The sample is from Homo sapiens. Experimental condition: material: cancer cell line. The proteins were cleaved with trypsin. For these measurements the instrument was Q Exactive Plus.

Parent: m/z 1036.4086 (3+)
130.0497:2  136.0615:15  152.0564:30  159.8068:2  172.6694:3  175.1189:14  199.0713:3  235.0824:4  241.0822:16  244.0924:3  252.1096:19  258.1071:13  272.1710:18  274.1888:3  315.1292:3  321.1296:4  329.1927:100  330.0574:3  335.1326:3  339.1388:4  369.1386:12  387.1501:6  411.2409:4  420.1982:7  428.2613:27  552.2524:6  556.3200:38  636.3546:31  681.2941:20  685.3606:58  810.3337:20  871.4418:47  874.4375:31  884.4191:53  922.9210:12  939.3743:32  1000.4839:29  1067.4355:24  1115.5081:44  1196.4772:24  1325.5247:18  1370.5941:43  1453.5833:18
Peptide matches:
* NHSVNEEEQEEQGEGS[Phospho]EDEWEQVGPR - 99%
Modifications: phosphorylation on S16
Monoisotopic mass: 3106.2061 Da
Mass error: -0.7 ppm
Bonds covered: 19 of 25
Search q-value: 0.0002
Source protein: Ubiquitin carboxyl-terminal hydrolase 10 (USP10, Q14694)
Location: 561-586
Organism: Homo sapiens
Precursor neutral mass: 3106.204 Da
Order taken from the database: N1-H2, V4-N5, G13-E17
Fragment assignments:
130.0497:2 [?]  136.0615:15 [?]  152.0564:30 [?]  159.8068:2 [?]  172.6694:3 [?]  175.1189:14 [y1]  199.0713:3 [?]  235.0824:4 [b2-NH3]  241.0822:16 [?]  244.0924:3 [internal NE]  252.1096:19 [b2]  258.1071:13 [internal EQ]  272.1710:18 [y2]  274.1888:3 [?]  315.1292:3 [internal EQG]  321.1296:4 [b3-H2O]  329.1927:100 [y3]  330.0574:3 [?]  335.1326:3 [?]  339.1388:4 [b3]  369.1386:12 [internal EEQ-H2O]  387.1501:6 [internal EEQ]  411.2409:4 [?]  420.1982:7 [b4-H2O]  428.2613:27 [y4]  552.2524:6 [b5]  556.3200:38 [y5]  636.3546:31 [?]  681.2941:20 [b6]  685.3606:58 [y6]  810.3337:20 [b7]  871.4418:47 [y7]  874.4375:31 [?]  884.4191:53 [?]  922.9210:12 [?]  939.3743:32 [b8]  1000.4839:29 [y8]  1067.4355:24 [b9]  1115.5081:44 [y9]  1196.4772:24 [b10]  1325.5247:18 [b11]  1370.5941:43 [y12-H3PO4]  1453.5833:18 [b12]